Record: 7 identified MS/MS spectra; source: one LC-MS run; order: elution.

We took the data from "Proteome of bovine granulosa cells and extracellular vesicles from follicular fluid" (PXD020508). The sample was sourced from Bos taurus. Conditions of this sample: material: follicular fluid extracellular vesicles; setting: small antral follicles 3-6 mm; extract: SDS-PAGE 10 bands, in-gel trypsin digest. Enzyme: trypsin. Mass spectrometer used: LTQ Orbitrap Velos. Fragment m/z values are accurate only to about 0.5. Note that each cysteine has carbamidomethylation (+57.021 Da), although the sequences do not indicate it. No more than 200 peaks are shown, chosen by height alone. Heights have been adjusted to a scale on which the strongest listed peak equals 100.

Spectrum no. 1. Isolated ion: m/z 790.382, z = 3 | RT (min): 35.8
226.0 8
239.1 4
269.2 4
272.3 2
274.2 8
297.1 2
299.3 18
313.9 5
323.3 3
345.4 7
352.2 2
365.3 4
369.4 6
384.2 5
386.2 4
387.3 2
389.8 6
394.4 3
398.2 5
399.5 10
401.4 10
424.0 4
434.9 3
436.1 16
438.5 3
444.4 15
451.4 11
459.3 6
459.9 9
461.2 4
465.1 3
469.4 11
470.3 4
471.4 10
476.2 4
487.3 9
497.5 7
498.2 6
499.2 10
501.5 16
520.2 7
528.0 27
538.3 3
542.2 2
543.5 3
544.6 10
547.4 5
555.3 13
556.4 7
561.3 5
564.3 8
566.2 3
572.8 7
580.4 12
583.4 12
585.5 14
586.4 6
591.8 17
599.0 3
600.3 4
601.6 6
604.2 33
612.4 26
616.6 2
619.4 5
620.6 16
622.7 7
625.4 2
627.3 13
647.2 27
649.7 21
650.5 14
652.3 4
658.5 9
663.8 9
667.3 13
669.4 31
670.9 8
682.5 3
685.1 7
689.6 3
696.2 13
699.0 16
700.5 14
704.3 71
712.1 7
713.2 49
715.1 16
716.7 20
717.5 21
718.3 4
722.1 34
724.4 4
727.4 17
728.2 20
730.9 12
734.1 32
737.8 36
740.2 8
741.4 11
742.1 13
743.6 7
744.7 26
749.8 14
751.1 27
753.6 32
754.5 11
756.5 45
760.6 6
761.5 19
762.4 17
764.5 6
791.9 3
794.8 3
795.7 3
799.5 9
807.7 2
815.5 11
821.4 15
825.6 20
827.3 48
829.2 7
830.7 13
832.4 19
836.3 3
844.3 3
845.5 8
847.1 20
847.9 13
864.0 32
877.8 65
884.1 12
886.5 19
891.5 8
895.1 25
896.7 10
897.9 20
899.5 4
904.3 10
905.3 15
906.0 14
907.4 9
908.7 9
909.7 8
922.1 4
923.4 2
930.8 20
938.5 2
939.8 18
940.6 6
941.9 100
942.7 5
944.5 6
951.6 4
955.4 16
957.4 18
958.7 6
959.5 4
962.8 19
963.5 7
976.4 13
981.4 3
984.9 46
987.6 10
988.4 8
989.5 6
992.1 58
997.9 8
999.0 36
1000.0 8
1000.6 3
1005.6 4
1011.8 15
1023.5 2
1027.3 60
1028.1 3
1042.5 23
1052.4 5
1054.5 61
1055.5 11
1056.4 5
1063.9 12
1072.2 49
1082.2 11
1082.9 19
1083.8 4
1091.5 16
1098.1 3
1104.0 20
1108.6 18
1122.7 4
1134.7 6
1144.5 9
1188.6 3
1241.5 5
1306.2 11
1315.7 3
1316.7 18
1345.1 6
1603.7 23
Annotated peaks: 444.4 (y4+); 669.4 (y6+); 957.4 (y8+); 1054.5 (y9+); 699.0 (y12++); 877.8 (y15++); 941.9 (y16++); 1027.3 (y18++); 1134.7 (y20++); 487.3 (b5+); 717.5 (b7+); 845.5 (b8+); 1315.7 (b12+); 658.5 (b12++); 899.5 (b16++); 963.5 (b17++); 1098.1 (b20++); 555.3 (y5-NH3+); 955.4 (b9-H2O+); 585.5 (y10++ or y15+++); 827.3 (y14++ or b8-H2O+); 1055.5 (y9+ isotope)
Proposed peptide: TSQGLETQQRADPQCPQPATR
Conf.: confident
Alternatives: none

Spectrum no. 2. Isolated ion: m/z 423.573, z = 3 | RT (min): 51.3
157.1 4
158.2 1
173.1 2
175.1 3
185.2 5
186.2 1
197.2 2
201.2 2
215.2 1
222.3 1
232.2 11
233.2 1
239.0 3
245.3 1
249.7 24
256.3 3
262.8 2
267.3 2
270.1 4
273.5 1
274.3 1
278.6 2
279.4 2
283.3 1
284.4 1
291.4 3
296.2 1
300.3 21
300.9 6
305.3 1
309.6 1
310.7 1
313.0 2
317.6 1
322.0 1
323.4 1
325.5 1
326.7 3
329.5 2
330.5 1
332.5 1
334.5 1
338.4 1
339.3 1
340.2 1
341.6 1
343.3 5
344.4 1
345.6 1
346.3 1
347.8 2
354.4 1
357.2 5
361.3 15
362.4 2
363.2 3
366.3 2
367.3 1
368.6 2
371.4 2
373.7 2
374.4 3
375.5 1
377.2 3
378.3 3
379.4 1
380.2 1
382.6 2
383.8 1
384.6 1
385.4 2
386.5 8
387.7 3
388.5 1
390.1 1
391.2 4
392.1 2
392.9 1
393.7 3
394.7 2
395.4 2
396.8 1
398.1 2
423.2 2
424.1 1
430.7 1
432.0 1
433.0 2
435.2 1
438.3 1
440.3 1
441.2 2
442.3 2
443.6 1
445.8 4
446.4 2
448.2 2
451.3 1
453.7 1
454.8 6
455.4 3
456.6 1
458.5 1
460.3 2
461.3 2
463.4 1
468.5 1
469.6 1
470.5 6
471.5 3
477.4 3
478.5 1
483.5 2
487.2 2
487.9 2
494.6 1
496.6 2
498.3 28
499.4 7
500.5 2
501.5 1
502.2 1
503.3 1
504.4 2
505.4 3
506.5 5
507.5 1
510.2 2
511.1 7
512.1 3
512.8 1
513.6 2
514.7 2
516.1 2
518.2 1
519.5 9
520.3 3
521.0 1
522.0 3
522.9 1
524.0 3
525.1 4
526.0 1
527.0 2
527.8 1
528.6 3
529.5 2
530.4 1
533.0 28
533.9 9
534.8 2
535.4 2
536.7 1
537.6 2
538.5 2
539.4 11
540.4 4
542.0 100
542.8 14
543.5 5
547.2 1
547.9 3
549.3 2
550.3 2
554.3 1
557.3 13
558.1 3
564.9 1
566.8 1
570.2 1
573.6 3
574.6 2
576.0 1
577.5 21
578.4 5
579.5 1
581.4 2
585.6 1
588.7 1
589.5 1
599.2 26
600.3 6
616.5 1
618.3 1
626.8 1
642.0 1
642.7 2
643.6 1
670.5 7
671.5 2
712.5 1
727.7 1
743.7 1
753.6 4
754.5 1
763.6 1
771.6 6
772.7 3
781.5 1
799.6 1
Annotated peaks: 175.1 (y1+); 232.2 (y2+); 361.3 (y3+); 498.3 (y4+); 249.7 (y4++); 599.2 (y5+); 300.3 (y5++); 357.2 (b3+); 470.5 (b4+); 557.3 (b5+); 670.5 (b6+); 771.6 (b7+); 386.5 (b7++); 519.5 (b9++); 362.4 (y3+ isotope); 471.5 (b4+ isotope); 499.4 (y4+ isotope); 558.1 (b5+ isotope); 600.3 (y5+ isotope); 671.5 (b6+ isotope); 772.7 (b7+ isotope)
Proposed peptide: RSILSLTHEGR
Conf.: confident
Alternatives: none

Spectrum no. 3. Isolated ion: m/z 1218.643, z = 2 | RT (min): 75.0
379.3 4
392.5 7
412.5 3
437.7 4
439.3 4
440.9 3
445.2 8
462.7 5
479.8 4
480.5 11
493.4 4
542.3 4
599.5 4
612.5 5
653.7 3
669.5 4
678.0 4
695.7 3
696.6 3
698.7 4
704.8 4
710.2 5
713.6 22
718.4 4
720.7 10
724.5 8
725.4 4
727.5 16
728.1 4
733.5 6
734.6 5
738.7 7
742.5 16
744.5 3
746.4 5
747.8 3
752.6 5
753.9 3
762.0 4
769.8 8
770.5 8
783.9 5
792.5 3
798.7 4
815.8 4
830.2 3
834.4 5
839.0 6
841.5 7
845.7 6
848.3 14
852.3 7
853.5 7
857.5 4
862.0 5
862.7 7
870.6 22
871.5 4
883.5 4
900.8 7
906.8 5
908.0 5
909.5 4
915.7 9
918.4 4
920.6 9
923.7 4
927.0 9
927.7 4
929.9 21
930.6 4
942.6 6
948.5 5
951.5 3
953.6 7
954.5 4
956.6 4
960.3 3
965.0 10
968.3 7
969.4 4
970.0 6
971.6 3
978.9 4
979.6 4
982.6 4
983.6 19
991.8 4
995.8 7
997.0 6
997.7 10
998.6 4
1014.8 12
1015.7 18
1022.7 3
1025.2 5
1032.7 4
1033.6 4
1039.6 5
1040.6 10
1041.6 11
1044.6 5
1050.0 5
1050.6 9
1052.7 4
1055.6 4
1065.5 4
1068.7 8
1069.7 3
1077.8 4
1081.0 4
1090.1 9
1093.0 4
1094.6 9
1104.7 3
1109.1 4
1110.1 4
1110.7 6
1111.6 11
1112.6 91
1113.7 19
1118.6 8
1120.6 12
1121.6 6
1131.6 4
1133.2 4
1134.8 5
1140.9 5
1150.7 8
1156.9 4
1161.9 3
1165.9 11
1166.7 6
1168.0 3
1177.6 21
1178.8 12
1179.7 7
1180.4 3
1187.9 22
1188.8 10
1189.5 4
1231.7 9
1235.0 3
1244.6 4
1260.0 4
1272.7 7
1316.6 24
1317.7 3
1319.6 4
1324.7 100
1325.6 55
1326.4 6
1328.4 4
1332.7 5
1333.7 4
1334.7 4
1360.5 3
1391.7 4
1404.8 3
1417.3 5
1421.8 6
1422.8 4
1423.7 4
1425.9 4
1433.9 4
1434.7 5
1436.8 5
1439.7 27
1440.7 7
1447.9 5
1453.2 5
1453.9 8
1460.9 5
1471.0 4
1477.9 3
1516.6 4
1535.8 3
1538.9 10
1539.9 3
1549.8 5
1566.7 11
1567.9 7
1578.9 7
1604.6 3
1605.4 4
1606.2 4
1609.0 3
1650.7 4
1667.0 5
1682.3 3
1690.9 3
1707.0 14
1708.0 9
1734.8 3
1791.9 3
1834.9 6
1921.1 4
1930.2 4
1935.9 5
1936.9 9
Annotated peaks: 480.5 (y4+); 870.6 (y7+); 983.6 (y8+); 1120.6 (y9+); 1177.6 (y10+); 1324.7 (y11+); 1439.7 (y12+); 720.7 (y12++); 1090.1 (y19++); 713.6 (b7+); 770.5 (b8+); 841.5 (b9+); 997.7 (b10+); 1112.6 (b11+); 1316.6 (b13+); 1453.9 (b14+); 727.5 (b14++); 1566.7 (b15+); 848.3 (b16++); 1014.8 (b19++); 1421.8 (y12-H2O+); 1707.0 (y15-NH3+); 752.6 (b8-H2O+); 979.6 (b10-H2O+); 1094.6 (b11-H2O+); 1436.8 (b14-NH3+); 1549.8 (b15-NH3+); 1231.7 (a12+); 1538.9 (a15+); 742.5 (y6+ or a8+); 871.5 (y7+ isotope); 998.6 (b10+ isotope); 1113.7 (b11+ isotope); 1121.6 (y9+ isotope); 1317.7 (b13+ isotope); 1325.6 (y11+ isotope); 1440.7 (y12+ isotope); 1567.9 (b15+ isotope); 1708.0 (y15-NH3+ isotope)
Proposed peptide: VTGIITQGARDFGHIQYVAAYR
Conf.: confident
Alternatives: none

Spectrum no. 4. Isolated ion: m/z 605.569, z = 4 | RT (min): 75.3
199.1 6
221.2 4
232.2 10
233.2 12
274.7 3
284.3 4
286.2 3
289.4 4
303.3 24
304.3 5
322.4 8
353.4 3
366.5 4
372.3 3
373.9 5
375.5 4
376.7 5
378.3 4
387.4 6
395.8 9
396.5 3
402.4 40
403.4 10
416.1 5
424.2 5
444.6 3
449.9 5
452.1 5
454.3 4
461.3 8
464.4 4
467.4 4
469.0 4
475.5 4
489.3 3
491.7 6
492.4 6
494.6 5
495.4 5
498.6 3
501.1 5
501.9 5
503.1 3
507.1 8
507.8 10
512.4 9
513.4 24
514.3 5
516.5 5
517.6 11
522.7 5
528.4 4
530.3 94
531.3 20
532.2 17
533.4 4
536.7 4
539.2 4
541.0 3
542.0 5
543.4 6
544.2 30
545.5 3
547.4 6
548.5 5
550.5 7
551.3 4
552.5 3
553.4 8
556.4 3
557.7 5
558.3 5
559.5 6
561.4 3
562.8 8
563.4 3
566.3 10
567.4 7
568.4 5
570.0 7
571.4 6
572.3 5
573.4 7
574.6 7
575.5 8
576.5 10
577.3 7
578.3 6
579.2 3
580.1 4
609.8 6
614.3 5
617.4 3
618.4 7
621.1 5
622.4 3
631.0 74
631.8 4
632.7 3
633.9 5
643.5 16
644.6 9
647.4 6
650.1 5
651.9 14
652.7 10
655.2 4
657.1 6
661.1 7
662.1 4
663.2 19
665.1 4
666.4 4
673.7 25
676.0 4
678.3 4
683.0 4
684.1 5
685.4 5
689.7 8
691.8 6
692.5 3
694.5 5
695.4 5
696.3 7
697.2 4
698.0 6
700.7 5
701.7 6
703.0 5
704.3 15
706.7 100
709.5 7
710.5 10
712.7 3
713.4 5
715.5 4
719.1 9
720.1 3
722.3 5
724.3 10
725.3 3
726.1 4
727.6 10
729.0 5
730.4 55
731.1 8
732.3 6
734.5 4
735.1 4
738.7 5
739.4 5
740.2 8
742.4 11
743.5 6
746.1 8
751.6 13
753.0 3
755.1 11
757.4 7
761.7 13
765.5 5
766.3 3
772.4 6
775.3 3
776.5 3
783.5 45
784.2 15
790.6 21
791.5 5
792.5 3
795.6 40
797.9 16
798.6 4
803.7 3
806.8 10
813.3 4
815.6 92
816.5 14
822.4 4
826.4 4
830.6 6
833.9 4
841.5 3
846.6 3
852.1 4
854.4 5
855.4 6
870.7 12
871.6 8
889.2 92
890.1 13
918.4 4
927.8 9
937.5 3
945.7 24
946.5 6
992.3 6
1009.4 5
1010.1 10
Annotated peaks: 232.2 (y2+); 303.3 (y3+); 402.4 (y4+); 530.3 (y5+); 643.5 (y6+); 790.6 (y7+); 395.8 (y7++); 704.3 (y12++); 761.7 (y13++); 547.4 (b5+); 710.5 (b6+); 751.6 (b13++); 815.6 (b14++); 544.2 (b14+++); 889.2 (b15++); 945.7 (b16++); 631.0 (b16+++); 706.7 (b18+++); 730.4 (b19+++); 512.4 (y5-H2O+); 513.4 (y5-NH3+); 742.4 (b13-H2O++); 403.4 (y4+ isotope); 514.3 (y5-NH3+ isotope); 531.3 (y5+ isotope); 644.6 (y6+ isotope); 791.5 (y7+ isotope)
Proposed peptide: TFKVAYSTDGRQFQFIQVAGR
Conf.: confident
Alternatives: none

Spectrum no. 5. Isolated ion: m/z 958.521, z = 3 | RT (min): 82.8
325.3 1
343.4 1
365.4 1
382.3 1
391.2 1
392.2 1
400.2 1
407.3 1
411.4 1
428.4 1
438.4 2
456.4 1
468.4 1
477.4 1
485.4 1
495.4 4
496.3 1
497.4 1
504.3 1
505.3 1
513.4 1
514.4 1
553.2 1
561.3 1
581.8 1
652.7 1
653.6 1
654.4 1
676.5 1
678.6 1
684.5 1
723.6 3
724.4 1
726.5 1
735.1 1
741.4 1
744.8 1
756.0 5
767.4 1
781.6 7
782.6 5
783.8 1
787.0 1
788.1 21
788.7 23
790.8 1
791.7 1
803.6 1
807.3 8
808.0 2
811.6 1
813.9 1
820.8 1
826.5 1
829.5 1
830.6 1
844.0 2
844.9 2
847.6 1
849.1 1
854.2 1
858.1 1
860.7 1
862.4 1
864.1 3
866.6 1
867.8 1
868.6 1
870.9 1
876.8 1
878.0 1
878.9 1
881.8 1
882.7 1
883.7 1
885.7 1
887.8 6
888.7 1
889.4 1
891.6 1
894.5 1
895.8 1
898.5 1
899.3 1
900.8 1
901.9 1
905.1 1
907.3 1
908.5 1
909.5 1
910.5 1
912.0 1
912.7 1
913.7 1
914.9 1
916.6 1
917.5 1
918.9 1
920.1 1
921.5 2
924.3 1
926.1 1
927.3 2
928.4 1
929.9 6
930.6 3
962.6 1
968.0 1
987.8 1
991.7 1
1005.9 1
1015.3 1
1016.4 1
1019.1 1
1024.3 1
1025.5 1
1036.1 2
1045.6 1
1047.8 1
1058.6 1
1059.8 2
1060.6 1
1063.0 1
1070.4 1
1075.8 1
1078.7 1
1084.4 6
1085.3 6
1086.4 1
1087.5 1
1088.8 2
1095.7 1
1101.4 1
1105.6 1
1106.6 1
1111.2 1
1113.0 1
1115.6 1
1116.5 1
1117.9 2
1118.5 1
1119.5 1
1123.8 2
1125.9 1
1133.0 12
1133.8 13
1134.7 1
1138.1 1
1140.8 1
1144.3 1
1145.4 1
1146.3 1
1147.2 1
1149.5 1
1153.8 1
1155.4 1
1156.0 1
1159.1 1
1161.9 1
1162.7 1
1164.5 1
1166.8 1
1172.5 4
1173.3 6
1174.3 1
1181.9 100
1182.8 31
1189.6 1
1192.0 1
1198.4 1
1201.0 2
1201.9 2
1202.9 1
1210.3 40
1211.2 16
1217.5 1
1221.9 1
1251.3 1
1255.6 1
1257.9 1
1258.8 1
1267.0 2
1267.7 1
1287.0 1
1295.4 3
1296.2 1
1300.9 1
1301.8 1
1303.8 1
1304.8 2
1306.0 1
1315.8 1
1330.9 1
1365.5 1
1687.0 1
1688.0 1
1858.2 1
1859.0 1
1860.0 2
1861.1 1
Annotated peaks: 781.6 (y7+); 844.0 (y17++); 929.9 (y19++); 1084.4 (y22++); 1133.0 (y23++); 788.1 (y24+++); 844.9 (y26+++)
Proposed peptide: LTAGLGPPPPDGDLGPDAAGPLLPGRPQVK
Conf.: fairly confident
Alternatives: none

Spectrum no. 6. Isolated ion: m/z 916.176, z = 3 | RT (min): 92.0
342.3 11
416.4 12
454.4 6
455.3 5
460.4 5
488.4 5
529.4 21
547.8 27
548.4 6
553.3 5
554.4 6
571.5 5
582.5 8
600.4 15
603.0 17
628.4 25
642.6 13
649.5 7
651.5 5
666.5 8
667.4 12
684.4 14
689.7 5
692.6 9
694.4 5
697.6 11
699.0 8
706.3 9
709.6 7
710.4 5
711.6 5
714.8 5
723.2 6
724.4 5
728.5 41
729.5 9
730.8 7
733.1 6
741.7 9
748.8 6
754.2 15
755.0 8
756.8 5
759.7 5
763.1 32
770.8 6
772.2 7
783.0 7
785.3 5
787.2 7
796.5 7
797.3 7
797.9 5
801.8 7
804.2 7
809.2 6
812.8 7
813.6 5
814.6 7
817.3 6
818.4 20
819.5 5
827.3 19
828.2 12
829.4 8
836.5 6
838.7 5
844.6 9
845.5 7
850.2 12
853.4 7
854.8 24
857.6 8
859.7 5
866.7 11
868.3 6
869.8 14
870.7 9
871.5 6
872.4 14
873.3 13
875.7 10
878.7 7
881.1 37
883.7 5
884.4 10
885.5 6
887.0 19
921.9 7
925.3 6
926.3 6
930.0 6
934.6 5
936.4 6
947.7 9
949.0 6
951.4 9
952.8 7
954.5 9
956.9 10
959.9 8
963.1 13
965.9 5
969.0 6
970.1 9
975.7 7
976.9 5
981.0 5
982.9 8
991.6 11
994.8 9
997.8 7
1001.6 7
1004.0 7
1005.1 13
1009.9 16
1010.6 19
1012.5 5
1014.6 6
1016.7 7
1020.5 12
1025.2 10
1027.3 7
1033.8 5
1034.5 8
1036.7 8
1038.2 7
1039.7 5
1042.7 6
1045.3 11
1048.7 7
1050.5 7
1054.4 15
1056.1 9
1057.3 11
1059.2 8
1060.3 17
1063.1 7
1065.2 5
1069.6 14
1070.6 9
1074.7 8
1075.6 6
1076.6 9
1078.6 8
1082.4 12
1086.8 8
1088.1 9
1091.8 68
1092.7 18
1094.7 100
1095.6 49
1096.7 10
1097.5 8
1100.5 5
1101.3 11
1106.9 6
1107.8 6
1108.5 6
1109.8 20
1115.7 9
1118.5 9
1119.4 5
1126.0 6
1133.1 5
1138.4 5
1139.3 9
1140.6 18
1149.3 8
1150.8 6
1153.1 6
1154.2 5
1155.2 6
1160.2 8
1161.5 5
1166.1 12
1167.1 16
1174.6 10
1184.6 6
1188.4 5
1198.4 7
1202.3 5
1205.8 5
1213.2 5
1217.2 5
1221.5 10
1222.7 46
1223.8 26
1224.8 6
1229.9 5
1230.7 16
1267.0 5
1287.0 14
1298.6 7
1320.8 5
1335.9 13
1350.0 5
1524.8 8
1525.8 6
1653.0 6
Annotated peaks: 416.4 (y3+); 529.4 (y4+); 628.4 (y5+); 1094.7 (y9+); 1222.7 (y10+); 1335.9 (y11+); 783.0 (y13++); 600.4 (b6+); 728.5 (b7+); 954.5 (b9+); 1069.6 (b10+); 642.6 (b12++); 706.3 (b13++); 1524.8 (b14+); 763.1 (b14++); 1653.0 (b15+); 827.3 (b15++); 875.7 (b16++); 1060.3 (b19++); 1109.8 (b20++); 1166.1 (b21++); 1287.0 (b23++); 697.6 (b13-H2O++); 729.5 (b7+ isotope); 1070.6 (b10+ isotope); 1095.6 (y9+ isotope); 1223.8 (y10+ isotope); 1525.8 (b14+ isotope)
Proposed peptide: GTAEKLQPEDITQIQPQQLVLQLR
Conf.: confident
Alternatives: none

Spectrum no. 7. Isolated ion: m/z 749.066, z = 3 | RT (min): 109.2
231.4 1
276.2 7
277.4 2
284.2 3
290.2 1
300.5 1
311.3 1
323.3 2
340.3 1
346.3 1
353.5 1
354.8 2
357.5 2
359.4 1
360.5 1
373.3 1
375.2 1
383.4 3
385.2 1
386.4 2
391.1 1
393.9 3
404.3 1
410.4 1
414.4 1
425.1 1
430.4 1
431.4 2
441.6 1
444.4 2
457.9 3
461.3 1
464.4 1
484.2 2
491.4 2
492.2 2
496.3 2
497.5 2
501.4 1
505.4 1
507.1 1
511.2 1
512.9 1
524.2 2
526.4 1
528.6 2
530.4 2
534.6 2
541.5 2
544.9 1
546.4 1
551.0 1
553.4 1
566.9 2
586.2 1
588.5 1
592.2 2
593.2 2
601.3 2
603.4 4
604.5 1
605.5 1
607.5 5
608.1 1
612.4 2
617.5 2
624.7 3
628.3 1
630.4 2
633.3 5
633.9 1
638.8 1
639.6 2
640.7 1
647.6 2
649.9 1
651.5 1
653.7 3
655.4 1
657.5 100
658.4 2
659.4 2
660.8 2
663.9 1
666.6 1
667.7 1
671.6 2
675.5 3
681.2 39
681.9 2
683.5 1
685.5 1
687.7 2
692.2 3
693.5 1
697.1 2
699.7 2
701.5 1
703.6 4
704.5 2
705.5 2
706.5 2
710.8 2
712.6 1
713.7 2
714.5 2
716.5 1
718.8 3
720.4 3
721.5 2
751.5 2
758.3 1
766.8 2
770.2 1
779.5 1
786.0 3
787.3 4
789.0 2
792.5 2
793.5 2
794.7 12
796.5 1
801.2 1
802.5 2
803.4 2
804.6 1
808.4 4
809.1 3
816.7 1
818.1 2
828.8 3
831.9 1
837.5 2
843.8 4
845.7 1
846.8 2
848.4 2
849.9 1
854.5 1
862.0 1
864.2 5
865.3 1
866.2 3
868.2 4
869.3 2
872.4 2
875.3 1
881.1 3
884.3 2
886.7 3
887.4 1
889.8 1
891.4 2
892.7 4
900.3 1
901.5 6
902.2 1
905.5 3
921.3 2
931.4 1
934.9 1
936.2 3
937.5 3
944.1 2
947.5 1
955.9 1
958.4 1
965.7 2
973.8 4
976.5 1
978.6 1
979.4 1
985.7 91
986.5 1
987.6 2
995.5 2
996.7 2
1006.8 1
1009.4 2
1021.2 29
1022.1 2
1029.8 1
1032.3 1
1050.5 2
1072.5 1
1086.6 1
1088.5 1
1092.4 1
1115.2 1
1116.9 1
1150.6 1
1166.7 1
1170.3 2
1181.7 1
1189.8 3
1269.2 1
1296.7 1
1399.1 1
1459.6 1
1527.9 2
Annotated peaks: 457.9 (y8++); 607.5 (y10++); 671.6 (y11++); 794.7 (y13++); 985.7 (y17++); 1021.2 (y18++); 681.2 (y18+++); 276.2 (b3+); 808.4 (b14++); 787.3 (b8-H2O+); 657.5 (y17+++ or b12-H2O++)
Proposed peptide: GFAPADVFVQWLQRGEPVTK
Conf.: confident
Alternatives: none